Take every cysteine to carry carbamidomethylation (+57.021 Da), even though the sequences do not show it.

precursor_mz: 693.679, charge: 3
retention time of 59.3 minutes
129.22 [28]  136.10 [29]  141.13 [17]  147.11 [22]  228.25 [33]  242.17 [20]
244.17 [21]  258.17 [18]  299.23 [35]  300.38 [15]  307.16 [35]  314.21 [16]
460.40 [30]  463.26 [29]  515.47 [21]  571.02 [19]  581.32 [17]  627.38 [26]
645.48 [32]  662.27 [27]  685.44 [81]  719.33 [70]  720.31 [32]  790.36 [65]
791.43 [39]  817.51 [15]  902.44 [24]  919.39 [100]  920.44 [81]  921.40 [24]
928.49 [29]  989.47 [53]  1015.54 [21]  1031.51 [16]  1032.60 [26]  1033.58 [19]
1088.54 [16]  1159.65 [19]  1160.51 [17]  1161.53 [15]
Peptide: (ac)-KTQNIYELQEAGAQGVCK
Confidence: 0.60
Alternatives: K(ac)TQNIYELQEAGAQGVCK, 0.05
Neutral mass: 2078.015 Da
Matched peaks for the first candidate: 919.39 = y(9) or b(7), 719.33 = y(7), 790.36 = y(8) or b(6), 307.16 = y(2), 720.31 = y(7) M+1, 645.48 = y(12)++ or b(10)++, 460.40 = y(9)++ or b(7)++, 463.26 = y(4), 136.10 = immonium Y, 662.27 = y(6), 627.38 = b(5), 1032.60 = b(8), 902.44 = b(7)-NH3, 147.11 = y(1), 244.17 = a(2), 1015.54 = b(8)-NH3, 1033.58 = b(8) M+1, 314.21 = b(5)++

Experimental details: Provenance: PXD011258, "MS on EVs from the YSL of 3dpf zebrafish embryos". Sample source (organism): Danio rerio. The study characterises extracellular vesicles (exosomes) in zebrafish using CD63-pHluorin as a marker. EVs from cultured zebrafish fibroblasts were profiled first. Then EVs from dissociated 3 dpf embryos expressing CD63-pHluorin in the yolk syncytial layer were enriched by GFP-trap and compared with a background pull-down from non-expressing control embryos. Embryos dissociated with collagenase I; exosomes isolated from supernatant by ultracentrifugation; GFP-trap enrichment; nanoLC C18 100 min gradient on Orbitrap Fusion, HCD with ion trap MS2. Experimental condition: material: extracellular vesicles. Digestion protease: trypsin. Precursors were fragmented using HCD; instrument: LTQ Orbitrap. Fragment masses are of low resolution, good to about 0.5 m/z.